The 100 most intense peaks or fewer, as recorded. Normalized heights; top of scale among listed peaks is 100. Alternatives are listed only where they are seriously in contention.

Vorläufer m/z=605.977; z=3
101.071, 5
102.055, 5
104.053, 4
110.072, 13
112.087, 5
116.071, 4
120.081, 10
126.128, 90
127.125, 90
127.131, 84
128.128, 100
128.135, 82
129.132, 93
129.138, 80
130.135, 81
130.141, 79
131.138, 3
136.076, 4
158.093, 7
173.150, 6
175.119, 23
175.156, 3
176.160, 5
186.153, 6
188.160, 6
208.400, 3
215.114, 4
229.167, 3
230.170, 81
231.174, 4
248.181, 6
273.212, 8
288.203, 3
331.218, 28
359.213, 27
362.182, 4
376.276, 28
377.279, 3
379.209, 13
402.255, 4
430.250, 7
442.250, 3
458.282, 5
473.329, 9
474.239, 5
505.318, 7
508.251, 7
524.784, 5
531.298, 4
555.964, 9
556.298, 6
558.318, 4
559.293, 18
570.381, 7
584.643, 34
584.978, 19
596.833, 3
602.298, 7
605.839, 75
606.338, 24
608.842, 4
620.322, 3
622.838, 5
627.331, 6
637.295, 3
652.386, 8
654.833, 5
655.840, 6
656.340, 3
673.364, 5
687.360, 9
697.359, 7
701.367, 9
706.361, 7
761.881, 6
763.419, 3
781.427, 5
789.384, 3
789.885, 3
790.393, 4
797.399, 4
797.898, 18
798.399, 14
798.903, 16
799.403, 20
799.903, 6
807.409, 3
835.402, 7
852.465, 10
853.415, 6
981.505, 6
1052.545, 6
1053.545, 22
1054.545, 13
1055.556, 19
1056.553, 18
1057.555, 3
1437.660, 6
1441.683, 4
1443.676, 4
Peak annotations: 175.119 is y1 +R | 379.209 is y3 +FG | 508.251 is y4 +E | 637.295 is y5 +E | 620.322 is y8^2+ +NMK[TMT6plex] | 655.840 is y9^2+ +A | 359.213 is b1 +[TMT6plex]-E | 654.833 is b7^2+ | 158.093 is y1-NH3 | 215.114 is y2-NH3 | 362.182 is y3-NH3 | 442.250 is b2-CH4SO | 627.331 is b4-CH4SO | 331.218 is a1 | 584.643 is precursor-CH4SO^3+ | 102.055 is imm(E) | 104.053 is imm(M) | 112.087 is imm(R-NH3) | 120.081 is imm(F) | 230.170 is intact tag | 126.128 is reporter ion | 127.125 is reporter ion | 127.131 is reporter ion | 128.128 is reporter ion | 128.135 is reporter ion | 129.132 is reporter ion | 129.138 is reporter ion | 130.135 is reporter ion | 130.141 is reporter ion | 131.138 is reporter ion | 231.174 is intact tag 13C | 584.978 is precursor-CH4SO^3+ 13C | 656.340 is y9^2+ 13C
Interpretation: [TMT6plex]-EM[Oxidation]ANMK[TMT6plex]EEFGR
Confidence: fairly confident, 95%
PTMs: a TMT 6/10/11-plex tag on the N-terminus, oxidation on M2 and a TMT 6/10/11-plex tag on K6 | Chemical formula: C71[13C]8H128N18[15N]2O24S2 | Calculated monoisotopic mass: 1814.9061 Da | Protein match: Myosin-6 (Myh6, Q02566) | Residues: 850-860

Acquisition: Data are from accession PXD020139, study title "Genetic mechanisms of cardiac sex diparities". Sample: Mus musculus. Experimental condition: material: heart; mixed conditions: sexes and strains or genotypes in one TMT set; fraction: 3. The peptides come from proteins digested with trypsin. Instrument used: Q Exactive HF. Fragmentation used: HCD.